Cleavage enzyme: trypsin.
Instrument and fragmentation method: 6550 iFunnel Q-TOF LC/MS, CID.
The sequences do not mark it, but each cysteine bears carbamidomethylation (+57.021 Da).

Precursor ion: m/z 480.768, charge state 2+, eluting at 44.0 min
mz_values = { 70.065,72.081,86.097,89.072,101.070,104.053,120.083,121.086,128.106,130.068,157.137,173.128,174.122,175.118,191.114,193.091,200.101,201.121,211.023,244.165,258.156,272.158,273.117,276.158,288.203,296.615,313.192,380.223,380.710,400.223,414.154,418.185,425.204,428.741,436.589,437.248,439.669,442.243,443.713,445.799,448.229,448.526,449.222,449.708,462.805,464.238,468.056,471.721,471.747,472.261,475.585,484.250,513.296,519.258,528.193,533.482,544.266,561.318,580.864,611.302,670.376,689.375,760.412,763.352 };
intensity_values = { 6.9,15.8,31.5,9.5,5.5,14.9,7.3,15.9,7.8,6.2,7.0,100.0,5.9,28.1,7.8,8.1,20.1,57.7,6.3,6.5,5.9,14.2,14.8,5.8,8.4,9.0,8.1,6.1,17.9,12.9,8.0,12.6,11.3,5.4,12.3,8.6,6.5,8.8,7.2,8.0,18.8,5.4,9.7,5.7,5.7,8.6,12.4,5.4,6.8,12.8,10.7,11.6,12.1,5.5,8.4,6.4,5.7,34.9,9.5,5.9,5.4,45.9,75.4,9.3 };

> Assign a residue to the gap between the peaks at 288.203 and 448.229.
With a residue mass of 160.031, cysteine (C) with carbamidomethylation matches the gap of 160.026.

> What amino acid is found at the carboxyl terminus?
Arginine (R)

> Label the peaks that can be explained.
175.118 -> y1 +R, 288.203 -> y2 +L, 448.229 -> y3 +C, 561.318 -> y4 +I, 689.375 -> y5 +Q, 760.412 -> y6 +A, 380.710 -> y6++, 437.248 -> y7++ +L, 201.121 -> b2 +SL, 272.158 -> b3 +A, 400.223 -> b4 +Q, 513.296 -> b5 +I, 428.741 -> y7-NH3++, 173.128 -> a2, 244.165 -> a3, 472.261 -> parent-NH3++, 200.101 -> AQ internal, 86.097 -> immonium L/I, 101.070 -> immonium Q

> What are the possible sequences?
SLAQICLR [99%]

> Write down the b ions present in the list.
b2, b3, b4 and b5.